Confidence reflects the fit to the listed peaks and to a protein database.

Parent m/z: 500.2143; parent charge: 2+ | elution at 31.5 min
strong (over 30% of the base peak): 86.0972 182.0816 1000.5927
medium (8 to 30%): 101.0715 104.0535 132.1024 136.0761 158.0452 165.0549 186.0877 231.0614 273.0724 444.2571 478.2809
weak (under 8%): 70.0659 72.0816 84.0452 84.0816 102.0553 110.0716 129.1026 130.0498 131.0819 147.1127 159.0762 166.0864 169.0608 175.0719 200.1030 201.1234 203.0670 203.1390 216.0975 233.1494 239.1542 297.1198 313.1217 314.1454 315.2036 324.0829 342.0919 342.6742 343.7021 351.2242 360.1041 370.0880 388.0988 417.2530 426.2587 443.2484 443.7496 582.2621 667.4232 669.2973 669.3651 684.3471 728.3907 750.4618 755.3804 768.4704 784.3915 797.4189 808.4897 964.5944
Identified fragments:
| m/z | ion |
|---|---|
| 182.08 | y1 +Y |
| 313.12 | y2 +M |
| 186.09 | b2 +GQ |
| 314.15 | b3 +Q |
| 169.06 | b2-NH3 |
| 297.12 | b3-NH3 |
| 582.26 | b6-H2O |
| 669.30 | b7-H2O |
| 84.05 | imm Q-NH3 |
| 101.07 | imm Q |
| 104.05 | imm M |
| 136.08 | imm Y |
Top candidate: GQQANTSMY
Probability correct: 0.95
Calculated monoisotopic mass: 998.4127 Da | Matched intensity: 22% | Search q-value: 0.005 | From protein: Nuclear receptor coactivator 2 (NCOA2, Q15596) | Protein's organism: Homo sapiens | Stretches of unproven order: G1-Q2, A4-S7

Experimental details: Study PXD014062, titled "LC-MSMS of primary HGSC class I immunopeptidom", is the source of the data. The analysed material came from Homo sapiens. Survey of the MHC class I immunopeptidome of primary high-grade serous ovarian cancer tumors to find tumor-specific antigens, including those from non-exonic and aberrantly expressed sequences. Each tumor was analysed separately, with some tumors injected twice; there are no treatment or control groups. Sample details: material: ovarian tumor tissue; clinical group: high-grade serous ovarian carcinoma; extract: MHC class I immunoprecipitated peptides (W6/32). No protease was used to prepare these peptides. Tandem mass spectra were obtained on Q Exactive HF.